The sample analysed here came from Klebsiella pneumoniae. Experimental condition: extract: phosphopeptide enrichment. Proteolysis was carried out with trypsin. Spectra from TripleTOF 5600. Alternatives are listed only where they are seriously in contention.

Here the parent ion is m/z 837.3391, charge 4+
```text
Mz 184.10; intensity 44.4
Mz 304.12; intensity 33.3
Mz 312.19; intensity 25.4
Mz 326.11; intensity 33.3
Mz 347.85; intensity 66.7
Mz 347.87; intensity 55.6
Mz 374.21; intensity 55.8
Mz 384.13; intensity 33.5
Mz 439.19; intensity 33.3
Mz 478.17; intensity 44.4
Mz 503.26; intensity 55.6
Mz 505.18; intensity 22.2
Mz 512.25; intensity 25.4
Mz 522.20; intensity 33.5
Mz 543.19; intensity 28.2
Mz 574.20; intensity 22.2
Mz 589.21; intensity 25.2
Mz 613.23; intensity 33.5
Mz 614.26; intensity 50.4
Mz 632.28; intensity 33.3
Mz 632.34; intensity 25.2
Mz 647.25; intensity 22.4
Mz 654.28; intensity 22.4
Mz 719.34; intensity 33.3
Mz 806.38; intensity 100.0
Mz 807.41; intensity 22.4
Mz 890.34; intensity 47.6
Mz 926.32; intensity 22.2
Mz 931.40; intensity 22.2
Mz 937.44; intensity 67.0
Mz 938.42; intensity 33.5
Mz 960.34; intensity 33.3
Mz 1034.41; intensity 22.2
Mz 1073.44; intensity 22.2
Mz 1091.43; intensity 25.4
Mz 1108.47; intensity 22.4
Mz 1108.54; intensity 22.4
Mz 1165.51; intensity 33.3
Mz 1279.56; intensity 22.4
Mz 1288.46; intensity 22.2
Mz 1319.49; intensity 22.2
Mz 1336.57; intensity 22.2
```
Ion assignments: y3+ +QAR at 374.21 | y4+ +E at 503.26 | y6+ +SE at 719.34 | y7+ +S at 806.38 | y10+ +GNM at 1108.47 | y11+ +G at 1165.51 | y12+ +N at 1279.56 | y13+ +G at 1336.57 | y9-NH3+ at 1034.41 | y10-NH3+ at 1091.43 | b6-NH3+ at 613.23 | int. SSE at 304.12
Sequence: NASNDQSGEGM[+15.9949]LGAGTGM[+15.9949]DANGNGGNMSSEEQAR 0.60